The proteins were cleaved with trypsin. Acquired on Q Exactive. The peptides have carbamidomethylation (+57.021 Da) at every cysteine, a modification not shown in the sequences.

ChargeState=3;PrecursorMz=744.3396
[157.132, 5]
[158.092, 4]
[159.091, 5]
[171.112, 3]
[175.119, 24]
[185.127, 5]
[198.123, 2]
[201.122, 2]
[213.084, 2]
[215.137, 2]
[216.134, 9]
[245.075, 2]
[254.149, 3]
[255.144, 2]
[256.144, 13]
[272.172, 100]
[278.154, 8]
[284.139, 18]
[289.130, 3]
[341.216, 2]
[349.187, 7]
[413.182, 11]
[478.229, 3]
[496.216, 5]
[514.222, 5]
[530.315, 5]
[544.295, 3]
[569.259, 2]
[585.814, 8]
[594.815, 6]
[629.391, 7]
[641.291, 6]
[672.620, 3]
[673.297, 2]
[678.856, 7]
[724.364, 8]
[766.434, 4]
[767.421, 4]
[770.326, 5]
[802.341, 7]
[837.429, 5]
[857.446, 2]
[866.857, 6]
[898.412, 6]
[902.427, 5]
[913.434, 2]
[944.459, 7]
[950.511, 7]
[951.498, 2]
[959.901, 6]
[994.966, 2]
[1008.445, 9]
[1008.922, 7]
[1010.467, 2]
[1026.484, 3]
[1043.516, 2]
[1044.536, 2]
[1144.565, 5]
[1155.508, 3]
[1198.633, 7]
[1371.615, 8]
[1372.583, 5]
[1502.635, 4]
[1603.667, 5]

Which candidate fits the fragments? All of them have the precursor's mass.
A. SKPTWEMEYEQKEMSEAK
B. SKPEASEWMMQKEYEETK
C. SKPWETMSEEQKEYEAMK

The answer is C. b and y ion matches: 5 for A, 3 for B and 14 for C.

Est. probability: 99%
Identified fragments:
159.091	Imm-W
198.123	b(2)-H2O
216.134	b(2)
278.154	y(2)
349.187	y(3)
478.229	y(4)
514.222	int PWET
569.259	y(9)-H2O^2
641.291	y(5)
672.620	y(16)^3
770.326	y(6)
802.341	y(13)^2
866.857	y(14)^2
898.412	y(7)
959.901	y(15)^2
1008.445	y(16)^2
1026.484	y(8)
1155.508	y(9)
1371.615	y(11)
1502.635	y(12)
1603.667	y(13)